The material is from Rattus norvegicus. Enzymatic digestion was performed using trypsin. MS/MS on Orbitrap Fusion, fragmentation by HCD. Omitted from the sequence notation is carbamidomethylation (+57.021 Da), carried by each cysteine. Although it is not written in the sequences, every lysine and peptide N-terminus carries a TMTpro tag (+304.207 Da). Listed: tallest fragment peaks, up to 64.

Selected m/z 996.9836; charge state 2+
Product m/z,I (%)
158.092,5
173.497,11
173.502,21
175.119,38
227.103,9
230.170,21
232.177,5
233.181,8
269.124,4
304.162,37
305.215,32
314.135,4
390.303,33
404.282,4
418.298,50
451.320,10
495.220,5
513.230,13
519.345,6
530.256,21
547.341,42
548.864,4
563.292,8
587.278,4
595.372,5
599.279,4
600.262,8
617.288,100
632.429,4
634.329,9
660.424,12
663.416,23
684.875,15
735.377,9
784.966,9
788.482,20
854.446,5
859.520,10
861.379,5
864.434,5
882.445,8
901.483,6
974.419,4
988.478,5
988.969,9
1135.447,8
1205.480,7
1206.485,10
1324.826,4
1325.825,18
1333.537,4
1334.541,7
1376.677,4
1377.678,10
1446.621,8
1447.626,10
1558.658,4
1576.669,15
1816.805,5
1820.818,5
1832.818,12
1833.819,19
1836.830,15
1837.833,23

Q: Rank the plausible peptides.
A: IELQACNQDSPEER [0.99]

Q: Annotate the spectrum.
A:
ion	m/z
y1-NH3	158.09
y1	175.12
int PE	227.10
y2	304.16
cleaved tag	305.22
int SPE	314.14
a1	390.30
b1	418.30
y4-NH3	513.23
a2	519.35
y4	530.26
b2	547.34
y5-H2O	599.28
y5-NH3	600.26
y5	617.29
a3	632.43
b3	660.42
b4	788.48
b5	859.52
y8	974.42
prec-NH3(2+)	988.48
y10	1205.48
y10 M+1	1206.49
y11	1333.54
b9	1376.68
y12	1446.62
y12 M+1	1447.63

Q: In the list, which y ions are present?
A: y1, y2, y4, y5, y8, y10, y11 and y12.